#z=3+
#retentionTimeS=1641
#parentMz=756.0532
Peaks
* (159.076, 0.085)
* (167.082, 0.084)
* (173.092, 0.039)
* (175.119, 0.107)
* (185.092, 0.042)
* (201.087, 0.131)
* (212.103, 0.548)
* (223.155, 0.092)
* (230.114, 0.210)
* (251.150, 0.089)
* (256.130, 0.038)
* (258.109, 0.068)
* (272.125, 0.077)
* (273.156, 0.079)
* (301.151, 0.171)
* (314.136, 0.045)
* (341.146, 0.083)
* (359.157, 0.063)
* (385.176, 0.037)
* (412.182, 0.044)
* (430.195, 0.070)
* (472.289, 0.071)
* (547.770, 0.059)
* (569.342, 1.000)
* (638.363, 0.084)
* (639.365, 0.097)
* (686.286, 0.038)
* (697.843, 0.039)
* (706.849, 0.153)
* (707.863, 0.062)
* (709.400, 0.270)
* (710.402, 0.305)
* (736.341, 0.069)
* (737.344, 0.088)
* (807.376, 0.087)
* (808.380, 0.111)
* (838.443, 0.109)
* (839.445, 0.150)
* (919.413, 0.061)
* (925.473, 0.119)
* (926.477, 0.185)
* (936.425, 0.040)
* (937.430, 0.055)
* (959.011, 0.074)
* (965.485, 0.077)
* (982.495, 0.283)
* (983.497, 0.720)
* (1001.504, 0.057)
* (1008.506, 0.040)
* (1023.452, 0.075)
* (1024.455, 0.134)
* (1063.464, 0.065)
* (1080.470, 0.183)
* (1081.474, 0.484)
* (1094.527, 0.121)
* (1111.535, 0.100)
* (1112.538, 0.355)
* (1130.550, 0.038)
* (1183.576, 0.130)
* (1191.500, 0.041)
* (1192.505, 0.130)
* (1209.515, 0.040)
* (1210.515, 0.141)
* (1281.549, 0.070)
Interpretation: unidentified

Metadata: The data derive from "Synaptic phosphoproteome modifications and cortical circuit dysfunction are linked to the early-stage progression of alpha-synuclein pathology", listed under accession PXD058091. The material is from Mus musculus. Sample details: strain: C57; material: sensorimotor cortex homogenate; treatment: alpha-synuclein preformed fibrils; time: 3 months post-injection; extract: phosphopeptide enrichment (PolyMAC). Enzyme used for proteolysis: trypsin. MS2 spectra: HCD, acquired on Orbitrap Fusion Lumos.